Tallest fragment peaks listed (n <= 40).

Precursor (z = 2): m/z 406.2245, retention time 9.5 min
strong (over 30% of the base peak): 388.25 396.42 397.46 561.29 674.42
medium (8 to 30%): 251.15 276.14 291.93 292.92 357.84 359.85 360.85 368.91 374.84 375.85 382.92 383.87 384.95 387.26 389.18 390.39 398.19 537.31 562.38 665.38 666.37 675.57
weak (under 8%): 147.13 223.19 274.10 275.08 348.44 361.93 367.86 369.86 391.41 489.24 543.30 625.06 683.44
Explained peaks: y1+ at 147.13 | a2+ at 223.19 | b2+ at 251.15 | y2+ at 275.08 | precursor-H2O++ at 397.46 | b5+ at 537.31 | y5-H2O+ at 543.30 | y5+ at 561.29 | y5+ M+1 at 562.38 | b6+ at 665.38 | b6+ M+1 at 666.37 | y6+ at 674.42 | y6+ M+1 at 675.57
Interpretation: HLNTAQK [90%]
Molecular formula: C34H58N12O11 | Calculated monoisotopic mass: 810.4348 Da | Explained intensity: 42% | Bond coverage: 4 of 6 | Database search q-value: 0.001 | From protein: Small ribosomal subunit protein uS2 (rpsB, A0AAE2JTD0) | Location: 50-56 | Precursor neutral mass: 810.434 Da | Residues the ladder does not order: N3-A5

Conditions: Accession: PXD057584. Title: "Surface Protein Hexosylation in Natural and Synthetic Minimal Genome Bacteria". Species in the dataset: Mycoplasmoides genitalium G37 and Mycoplasma mycoides subsp. capri str. GM12. Recorded for this sample: strain: JCVI-Syn3A; material: membrane-enriched cell fraction; genotype: synthetic minimal genome; medium: SP4 medium with 3 mg/mL maltose; time: stationary phase; extract: trypsin/Lys-C digest, C18 cleanup. Proteolysis: trypsin. The peptides were measured on LTQ Orbitrap Velos Pro. Fragment tolerance: 0.5 m/z.